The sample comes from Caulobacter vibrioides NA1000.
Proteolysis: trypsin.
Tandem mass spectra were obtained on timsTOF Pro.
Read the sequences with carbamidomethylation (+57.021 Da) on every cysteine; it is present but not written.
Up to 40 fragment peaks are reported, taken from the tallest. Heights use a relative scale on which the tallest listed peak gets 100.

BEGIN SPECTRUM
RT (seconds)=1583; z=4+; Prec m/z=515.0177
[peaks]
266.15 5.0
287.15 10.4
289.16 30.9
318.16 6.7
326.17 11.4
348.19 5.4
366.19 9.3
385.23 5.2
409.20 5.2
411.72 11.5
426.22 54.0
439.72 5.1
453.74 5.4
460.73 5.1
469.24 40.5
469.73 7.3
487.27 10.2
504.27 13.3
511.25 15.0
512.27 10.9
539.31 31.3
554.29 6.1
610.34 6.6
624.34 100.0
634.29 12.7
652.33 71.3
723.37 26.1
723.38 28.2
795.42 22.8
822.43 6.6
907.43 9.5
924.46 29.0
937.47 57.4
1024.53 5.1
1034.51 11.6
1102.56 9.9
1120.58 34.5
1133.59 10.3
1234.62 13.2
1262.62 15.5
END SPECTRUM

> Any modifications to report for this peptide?
The answer is no.

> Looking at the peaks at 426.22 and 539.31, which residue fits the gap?
A gap of 113.09 fits leucine or isoleucine (L/I), residue mass 113.08.

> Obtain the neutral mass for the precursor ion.
That works out to 2056.042 Da: (m/z − 1.00728) × 4.

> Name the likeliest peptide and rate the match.
1. FRPNHAVDPVEANALHGGR | very high

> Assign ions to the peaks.
287.15 -> b2-NH3+, 289.16 -> y3+, 318.16 -> b5-NH3++, 326.17 -> PVE internal, 409.20 -> y4-NH3+, 411.72 -> b7++, 426.22 -> y4+, 453.74 -> y9-H2O++, 469.24 -> b8++, 512.27 -> y10++, 539.31 -> y5+, 610.34 -> y6+, 624.34 -> a5+, 634.29 -> PNHAVD internal, 652.33 -> b5+, 723.37 -> b6+, 795.42 -> y8+, 822.43 -> b7+, 907.43 -> y9-NH3+, 924.46 -> y9+, 937.47 -> b8+, 1034.51 -> b9+, 1102.56 -> y11-H2O+, 1120.58 -> y11+, 1133.59 -> b10+, 1234.62 -> a11+, 1262.62 -> b11+

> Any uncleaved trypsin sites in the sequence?
Count: 0.

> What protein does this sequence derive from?
CLC voltage-gated chloride channel (CCNA_02638, A0A0H3CCM1), residues 128 to 146.